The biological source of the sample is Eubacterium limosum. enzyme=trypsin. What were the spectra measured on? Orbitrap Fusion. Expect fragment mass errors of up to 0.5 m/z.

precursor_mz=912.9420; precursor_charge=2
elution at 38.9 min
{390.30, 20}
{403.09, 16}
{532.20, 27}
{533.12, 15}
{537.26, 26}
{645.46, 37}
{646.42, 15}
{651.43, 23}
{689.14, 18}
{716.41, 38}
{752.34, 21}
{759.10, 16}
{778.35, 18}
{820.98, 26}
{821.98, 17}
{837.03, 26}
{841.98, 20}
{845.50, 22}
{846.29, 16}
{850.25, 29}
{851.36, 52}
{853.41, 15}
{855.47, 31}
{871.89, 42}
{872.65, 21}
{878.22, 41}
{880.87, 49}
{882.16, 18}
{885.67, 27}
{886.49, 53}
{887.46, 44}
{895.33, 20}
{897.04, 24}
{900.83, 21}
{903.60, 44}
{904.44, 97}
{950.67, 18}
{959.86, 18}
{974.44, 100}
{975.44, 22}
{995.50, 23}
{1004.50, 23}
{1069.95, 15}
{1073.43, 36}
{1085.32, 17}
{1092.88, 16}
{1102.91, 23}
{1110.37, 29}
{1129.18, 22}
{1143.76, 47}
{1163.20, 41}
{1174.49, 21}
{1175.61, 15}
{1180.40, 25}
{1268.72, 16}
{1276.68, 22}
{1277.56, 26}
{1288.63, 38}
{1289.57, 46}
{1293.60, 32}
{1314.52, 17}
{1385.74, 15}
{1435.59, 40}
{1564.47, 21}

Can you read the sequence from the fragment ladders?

In neutral form, the 2+ precursor at m/z 912.9420 has a mass of 1823.869 Da.

In the y series, reading runs from the C-terminus and begins at water plus a proton (19.018):
y? 403.09: +384.07 = a stretch that the mass alone does not identify
y? 532.20: +129.11 = E
y? 645.46: +113.26 = L/I
y? 716.41: +70.95 = A
y? 845.50: +129.09 = E
y? 974.44: +128.94 = E
y? 1073.43: +98.99 = V
y? 1174.49: +101.06 = T
y? 1288.63: +114.14 = N
y? 1435.59: +146.96 = F
Gap from the last y ion to MH+: 389.29 = a stretch that the mass alone does not identify

b series from the N-terminal end, starting value H+ (1.007):
b? 752.34: +751.33 = a stretch that the mass alone does not identify
b? 851.36: +99.02 = V
b? 1180.40: +329.04 = a stretch that the mass alone does not identify
b? 1293.60: +113.20 = L/I

Partial sequence: [389.29]FNTVEEALE[384.07]. Read L as L or I.

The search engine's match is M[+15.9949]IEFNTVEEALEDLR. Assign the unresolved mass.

- M[+15.9949]IE: calculated 389.162, observed 389.29
- DLR: calculated 384.212, observed 384.07
Peptide mass: 1823.861 Da (calculated).

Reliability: almost certain, 99%
Assignments: y(3) 403.09 | y(4) 532.20 | b(4) or y(9)^2+ 537.26 | y(5) 645.46 | y(5) 13C 646.42 | y(6) 716.41 | b(6) 752.34 | y(7) 845.50 | b(7) 851.36 | precursor-H2O^2+ 903.60 | y(8) 974.44 | y(8) 13C 975.44 | y(9) 1073.43 | y(10) 1174.49 | y(10) 13C 1175.61 | b(10) 1180.40 | y(11) 1288.63 | b(11) 1293.60 | y(12) 1435.59